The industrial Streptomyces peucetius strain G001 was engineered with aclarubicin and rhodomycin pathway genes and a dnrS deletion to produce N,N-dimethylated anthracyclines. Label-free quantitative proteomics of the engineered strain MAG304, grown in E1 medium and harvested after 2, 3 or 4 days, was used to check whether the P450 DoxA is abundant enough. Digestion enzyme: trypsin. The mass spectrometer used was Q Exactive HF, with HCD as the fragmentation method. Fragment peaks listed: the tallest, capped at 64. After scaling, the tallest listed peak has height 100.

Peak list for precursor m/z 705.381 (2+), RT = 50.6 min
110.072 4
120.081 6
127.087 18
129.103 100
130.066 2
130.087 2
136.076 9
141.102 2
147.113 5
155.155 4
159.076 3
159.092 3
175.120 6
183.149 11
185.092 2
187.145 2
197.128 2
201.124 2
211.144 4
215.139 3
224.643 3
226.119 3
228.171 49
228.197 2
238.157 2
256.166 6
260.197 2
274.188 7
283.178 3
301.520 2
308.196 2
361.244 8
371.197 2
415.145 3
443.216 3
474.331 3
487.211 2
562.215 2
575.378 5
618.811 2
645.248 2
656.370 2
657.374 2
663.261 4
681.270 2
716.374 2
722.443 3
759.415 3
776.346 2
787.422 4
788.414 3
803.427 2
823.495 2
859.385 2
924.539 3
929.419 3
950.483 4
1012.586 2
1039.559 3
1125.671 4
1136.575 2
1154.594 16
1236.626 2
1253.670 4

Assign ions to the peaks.
147.113 = y1 | 260.197 = y2 | 361.244 = y3 | 474.331 = y4 | 575.378 = y5 | 722.443 = y6 | 823.495 = y7 | 924.539 = y8 | 1039.559 = y9 | 1154.594 = y10 | 1253.670 = y11 | 256.166 = b2 | 371.197 = b3 | 130.087 = y1-NH3 | 1136.575 = y10-H2O | 1236.626 = y11-NH3 | 238.157 = b2-H2O | 129.103 = a1 | 228.171 = a2 | 187.145 = TI-CO internal | 197.128 = TI-H2O internal | 215.139 = TI internal | 120.081 = F immonium

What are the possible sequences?
[Carbamidomethyl]-VVDDTTFTITLK, probability 0.85

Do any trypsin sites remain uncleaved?
No missed cleavages.